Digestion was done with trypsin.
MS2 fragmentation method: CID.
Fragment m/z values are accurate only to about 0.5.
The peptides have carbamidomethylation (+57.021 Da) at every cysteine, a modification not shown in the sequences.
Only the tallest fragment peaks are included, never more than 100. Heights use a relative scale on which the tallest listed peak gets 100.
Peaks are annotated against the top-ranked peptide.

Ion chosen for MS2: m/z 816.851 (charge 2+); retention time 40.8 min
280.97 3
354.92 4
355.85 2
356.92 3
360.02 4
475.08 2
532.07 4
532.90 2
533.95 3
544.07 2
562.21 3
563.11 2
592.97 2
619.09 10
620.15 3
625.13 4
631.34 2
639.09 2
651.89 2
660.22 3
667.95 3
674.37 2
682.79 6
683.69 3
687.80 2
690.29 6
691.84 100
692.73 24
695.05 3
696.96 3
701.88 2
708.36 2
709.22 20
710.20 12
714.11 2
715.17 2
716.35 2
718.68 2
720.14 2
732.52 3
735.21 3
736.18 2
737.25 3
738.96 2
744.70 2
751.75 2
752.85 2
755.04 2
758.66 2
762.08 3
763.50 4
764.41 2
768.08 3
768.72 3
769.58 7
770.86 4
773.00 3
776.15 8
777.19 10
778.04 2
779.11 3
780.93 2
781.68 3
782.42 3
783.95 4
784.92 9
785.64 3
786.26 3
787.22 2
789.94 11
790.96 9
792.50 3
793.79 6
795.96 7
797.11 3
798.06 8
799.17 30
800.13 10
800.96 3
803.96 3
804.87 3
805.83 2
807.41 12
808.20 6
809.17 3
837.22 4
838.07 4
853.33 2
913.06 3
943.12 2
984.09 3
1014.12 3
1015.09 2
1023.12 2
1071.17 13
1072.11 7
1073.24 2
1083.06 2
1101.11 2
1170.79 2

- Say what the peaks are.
  y(13)²⁺ 691.84
y(10) 1071.17
parent-H2O²⁺ 807.41
y(6) 619.09
y(10) isotope 1072.11
y(7) 690.29
y(5) 532.07
y(8) 837.22
y(3) 360.02
b(9) 1014.12
b(5) 562.21
y(6) isotope 620.15
b(5)-H2O 544.07
y(4) 475.08
b(9) isotope 1015.09
y(5) isotope 532.90

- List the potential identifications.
  YSPDVSM(ox)FASGDANR (confidence 99%)

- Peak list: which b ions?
  b5 and b9.